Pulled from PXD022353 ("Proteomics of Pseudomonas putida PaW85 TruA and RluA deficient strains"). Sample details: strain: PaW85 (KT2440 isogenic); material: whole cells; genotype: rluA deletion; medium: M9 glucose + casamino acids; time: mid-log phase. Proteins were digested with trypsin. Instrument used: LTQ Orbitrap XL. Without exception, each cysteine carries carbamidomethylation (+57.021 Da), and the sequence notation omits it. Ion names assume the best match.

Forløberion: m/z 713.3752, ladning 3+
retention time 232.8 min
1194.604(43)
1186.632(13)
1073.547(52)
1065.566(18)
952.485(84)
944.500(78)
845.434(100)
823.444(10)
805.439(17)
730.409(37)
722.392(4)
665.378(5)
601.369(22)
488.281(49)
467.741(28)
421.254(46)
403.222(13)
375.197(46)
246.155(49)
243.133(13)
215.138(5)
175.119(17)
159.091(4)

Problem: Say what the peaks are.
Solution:
845.434 y7
952.485 b9
944.500 y8
1073.547 y9
246.155 y2
488.281 y4
375.197 y3
421.254 b4
1194.604 b11
730.409 y6
467.741 b9-18^2
601.369 y5
1065.566 b10
175.119 y1
805.439 b8-18
1186.632 y10
403.222 b8-18^2
243.133 internal-EL
823.444 b8
665.378 b6
215.138 internal-EL-28
722.392 b7

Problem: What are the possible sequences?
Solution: HLGLPFGTELEVDELLEAR
Probability: 0.99
Next best: n/a